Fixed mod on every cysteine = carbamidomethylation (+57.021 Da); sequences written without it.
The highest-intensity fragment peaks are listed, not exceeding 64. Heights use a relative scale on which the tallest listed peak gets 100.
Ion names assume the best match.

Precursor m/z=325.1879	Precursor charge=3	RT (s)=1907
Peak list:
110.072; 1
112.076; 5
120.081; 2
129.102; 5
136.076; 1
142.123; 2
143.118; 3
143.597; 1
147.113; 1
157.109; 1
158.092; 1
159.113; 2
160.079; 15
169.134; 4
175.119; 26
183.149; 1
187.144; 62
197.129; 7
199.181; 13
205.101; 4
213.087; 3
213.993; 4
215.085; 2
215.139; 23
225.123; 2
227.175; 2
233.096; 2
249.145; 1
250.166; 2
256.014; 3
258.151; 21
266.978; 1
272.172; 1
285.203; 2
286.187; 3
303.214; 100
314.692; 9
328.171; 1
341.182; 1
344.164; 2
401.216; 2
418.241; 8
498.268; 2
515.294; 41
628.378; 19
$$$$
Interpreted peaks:
* 175.12 = y1
* 303.21 = y2
* 418.24 = y3
* 515.29 = y4
* 258.15 = y4++
* 628.38 = y5
* 314.69 = y5++
* 233.10 = b2
* 157.11 = y1-H2O
* 158.09 = y1-NH3
* 285.20 = y2-H2O
* 286.19 = y2-NH3
* 143.60 = y2-NH3++
* 401.22 = y3-NH3
* 498.27 = y4-NH3
* 249.15 = y4-H2O++
* 215.09 = b2-H2O
* 328.17 = b3-H2O
* 205.10 = a2
* 187.14 = TI-CO internal
* 197.13 = TI-H2O internal
* 199.18 = IL-CO internal
* 213.09 = PD internal
* 215.14 = TI internal
* 227.18 = IL internal
* 341.18 = PDK internal
Top candidate: MTILPDKR
Probability: 0.99
PTMs: none
Chemical formula: C42H76N12O12S
Error: -0.8 ppm
Matched intensity: 86%
Backbone bonds with an ion: 6 of 7
Source protein: Synaptotagmin-11 (SYT11, Q9BT88)
Residues: 200-207
Taxon: Homo sapiens
Order taken from the database: M1-T2

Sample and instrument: Sample origin: Homo sapiens. Proteins were digested with trypsin. Fragmentation mode: HCD.